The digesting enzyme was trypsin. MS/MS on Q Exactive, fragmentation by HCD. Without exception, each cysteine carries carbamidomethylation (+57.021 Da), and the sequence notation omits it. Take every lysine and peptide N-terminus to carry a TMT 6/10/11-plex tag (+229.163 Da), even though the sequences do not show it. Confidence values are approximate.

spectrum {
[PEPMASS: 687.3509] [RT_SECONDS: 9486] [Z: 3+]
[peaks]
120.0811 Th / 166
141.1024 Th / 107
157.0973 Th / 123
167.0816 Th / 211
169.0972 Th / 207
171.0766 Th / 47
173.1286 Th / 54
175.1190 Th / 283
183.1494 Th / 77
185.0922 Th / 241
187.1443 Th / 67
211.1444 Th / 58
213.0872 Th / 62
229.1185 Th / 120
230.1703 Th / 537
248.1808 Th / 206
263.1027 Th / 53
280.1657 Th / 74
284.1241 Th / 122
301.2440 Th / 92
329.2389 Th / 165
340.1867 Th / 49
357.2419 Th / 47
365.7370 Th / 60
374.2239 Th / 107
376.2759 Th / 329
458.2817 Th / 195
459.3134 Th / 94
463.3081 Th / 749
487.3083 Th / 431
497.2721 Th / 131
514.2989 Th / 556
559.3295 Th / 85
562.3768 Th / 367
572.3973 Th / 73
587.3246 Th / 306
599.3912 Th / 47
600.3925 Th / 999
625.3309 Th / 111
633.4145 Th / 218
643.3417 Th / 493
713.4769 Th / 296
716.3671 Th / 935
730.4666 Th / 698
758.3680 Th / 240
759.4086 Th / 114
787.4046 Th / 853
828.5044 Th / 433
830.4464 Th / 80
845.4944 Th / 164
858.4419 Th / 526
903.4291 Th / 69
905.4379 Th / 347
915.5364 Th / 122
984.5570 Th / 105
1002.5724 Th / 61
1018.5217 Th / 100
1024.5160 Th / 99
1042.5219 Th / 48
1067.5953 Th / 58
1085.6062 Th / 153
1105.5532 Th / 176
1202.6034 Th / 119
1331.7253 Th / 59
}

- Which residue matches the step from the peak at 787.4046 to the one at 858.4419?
  With a residue mass of 71.0371, alanine (A) matches the gap of 71.0373.

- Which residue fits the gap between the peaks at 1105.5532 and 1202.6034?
  The residue mass of proline (P) is 97.0528, which matches the gap of 97.0502.

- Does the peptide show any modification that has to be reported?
  None to report.

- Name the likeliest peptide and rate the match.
  #1 VEEEAAPSIFDEPLER - near certain

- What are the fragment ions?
    120.0811 imm. F
  141.1024 int(AP-CO)
  157.0973 int(PS-CO)
  167.0816 int(PS-H2O)
  169.0972 int(AP)
  175.1190 y(1)
  183.1494 int(PL-CO)
  185.0922 int(PS)
  211.1444 int(PL)
  230.1703 tag ion
  263.1027 int(FD)
  301.2440 a(1)
  329.2389 b(1)
  340.1867 int(EPL)
  458.2817 b(2)
  497.2721 y(4)-NH3
  514.2989 y(4)
  559.3295 a(3)
  587.3246 b(3)
  625.3309 y(5)-H2O
  643.3417 y(5)
  716.3671 b(4)
  758.3680 y(6)
  759.4086 a(5)
  787.4046 b(5)
  830.4464 a(6)
  858.4419 b(6)
  905.4379 y(7)
  1018.5217 y(8)
  1024.5160 b(8)-H2O
  1042.5219 b(8)
  1105.5532 y(9)
  1202.6034 y(10)
Probably co-isolated: GSLLIDSSTIDPAVSK [z=3] - b(2) 374.2239, y(1) 376.2759, y(2) 463.3081, b(3) 487.3083, y(3) 562.3768, b(4) 600.3925, y(4) 633.4145, b(5) 713.4769, y(5) 730.4666, b(6) 828.5044, y(6) 845.4944, b(7) 915.5364, b(8) 1002.5724, b(11) 1331.7253